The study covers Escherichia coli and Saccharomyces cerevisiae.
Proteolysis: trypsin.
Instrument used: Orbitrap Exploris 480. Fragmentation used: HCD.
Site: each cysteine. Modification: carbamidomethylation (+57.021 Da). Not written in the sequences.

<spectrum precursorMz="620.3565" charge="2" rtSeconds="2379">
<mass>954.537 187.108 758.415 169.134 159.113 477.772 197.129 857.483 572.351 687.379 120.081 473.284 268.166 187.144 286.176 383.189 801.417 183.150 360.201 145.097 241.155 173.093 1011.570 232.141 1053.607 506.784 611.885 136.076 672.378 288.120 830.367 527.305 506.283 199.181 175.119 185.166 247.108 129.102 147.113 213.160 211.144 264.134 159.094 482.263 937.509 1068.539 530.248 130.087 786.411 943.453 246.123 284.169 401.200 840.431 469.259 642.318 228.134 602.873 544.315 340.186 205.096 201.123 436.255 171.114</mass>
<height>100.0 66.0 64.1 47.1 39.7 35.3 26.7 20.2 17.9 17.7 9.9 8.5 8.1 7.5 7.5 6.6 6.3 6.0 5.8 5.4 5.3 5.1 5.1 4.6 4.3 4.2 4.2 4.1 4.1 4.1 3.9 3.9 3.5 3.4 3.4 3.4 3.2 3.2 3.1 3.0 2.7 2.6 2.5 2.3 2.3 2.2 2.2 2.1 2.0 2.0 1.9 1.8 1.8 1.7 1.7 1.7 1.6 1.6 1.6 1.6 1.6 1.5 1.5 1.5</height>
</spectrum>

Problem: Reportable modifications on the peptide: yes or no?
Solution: No, nothing to report.

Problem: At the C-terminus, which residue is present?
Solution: Arginine, R.

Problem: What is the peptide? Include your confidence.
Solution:
#1 SVVPVADVLQGR - 0.99

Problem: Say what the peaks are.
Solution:
mz,ion
175.119,y1
232.141,y2
360.201,y3
473.284,y4
572.351,y5
687.379,y6
758.415,y7
857.483,y8
954.537,y9
477.772,y9++
1053.607,y10
527.305,y10++
187.108,b2
286.176,b3
937.509,y9-NH3
469.259,y9-NH3++
268.166,b3-H2O
159.113,a2
169.134,internal VP-CO
171.114,internal VA
185.166,internal VL-CO
197.129,internal VP
213.160,internal VL
383.189,internal PVAD
482.263,internal PVADV

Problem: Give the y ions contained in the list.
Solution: y1, y2, y3, y4, y5, y6, y7, y8, y9 and y10.

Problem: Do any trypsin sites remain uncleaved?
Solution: Missed cleavages: none.

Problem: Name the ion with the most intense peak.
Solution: The ion at m/z 954.537 is y9, corresponding to the last 9 residues (PVADVLQGR), charge 1+.

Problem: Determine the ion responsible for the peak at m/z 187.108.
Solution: The ion observed at m/z 187.108 is b2. It represents the first 2 residues (SV), charge 1+.